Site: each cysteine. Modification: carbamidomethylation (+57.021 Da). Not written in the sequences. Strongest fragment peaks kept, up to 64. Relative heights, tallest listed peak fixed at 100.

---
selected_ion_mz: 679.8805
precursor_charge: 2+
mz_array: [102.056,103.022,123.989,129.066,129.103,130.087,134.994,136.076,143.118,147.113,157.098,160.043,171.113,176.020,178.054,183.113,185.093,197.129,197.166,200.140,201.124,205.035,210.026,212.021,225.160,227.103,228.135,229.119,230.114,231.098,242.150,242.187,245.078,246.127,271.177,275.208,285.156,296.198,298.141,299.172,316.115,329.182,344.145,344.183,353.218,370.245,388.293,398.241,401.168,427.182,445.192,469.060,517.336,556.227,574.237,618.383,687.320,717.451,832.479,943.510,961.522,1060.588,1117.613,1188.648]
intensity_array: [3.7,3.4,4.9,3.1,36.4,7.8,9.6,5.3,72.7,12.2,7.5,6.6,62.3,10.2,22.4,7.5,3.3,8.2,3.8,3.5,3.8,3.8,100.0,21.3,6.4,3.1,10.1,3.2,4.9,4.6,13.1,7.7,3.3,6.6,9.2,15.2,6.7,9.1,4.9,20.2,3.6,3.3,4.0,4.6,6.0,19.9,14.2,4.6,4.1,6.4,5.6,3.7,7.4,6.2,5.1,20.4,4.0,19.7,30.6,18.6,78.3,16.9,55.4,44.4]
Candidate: GLAGVEN[Deamidated]VTELKK, secure
Modifications: deamidation on N7 | Calculated monoisotopic mass: 1357.7453 Da | Error: +0.8 ppm | Matched intensity: 70% | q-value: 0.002 | Observed mass: 1357.746 Da
Assigned peaks: 961.522 y8, 143.118 a2, 171.113 b2, 1117.613 y10, 1188.648 y11, 129.103 y1-H2O, 832.479 y7, 618.383 y5, 299.172 b4, 370.245 a5, 717.451 y6, 943.510 y8-H2O, 1060.588 y9, 275.208 y2, 388.293 y3, 242.150 b3, 147.113 y1, 228.135 internal-AGV, 271.177 a4, 130.087 y1-NH3, 242.187 internal-LK, 183.113 internal-VT-H2O, 157.098 internal-GV, 517.336 y4, 445.192 internal-EN[Deamidated]VT, 231.098 internal-TE, 344.183 internal-TEL, 398.241 b5, 401.168 internal-GVEN[Deamidated], 344.145 internal-VEN[Deamidated], 201.124 internal-VT, 102.056 imm E, 245.078 internal-EN[Deamidated], 229.119 internal-VE, 129.066 internal-AG

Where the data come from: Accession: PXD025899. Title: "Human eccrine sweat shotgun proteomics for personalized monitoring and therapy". Organism of origin: Homo sapiens. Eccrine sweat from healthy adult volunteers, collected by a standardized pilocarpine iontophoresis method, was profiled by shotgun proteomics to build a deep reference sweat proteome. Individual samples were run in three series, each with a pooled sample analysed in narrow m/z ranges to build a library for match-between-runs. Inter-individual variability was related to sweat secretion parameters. Experimental condition: material: eccrine sweat; clinical group: healthy. The peptides come from proteins digested with trypsin. Tandem mass spectra were obtained on Q Exactive Plus. Peaks come from MaxQuant's processed lists, in which most multiply charged fragments are given as 1+.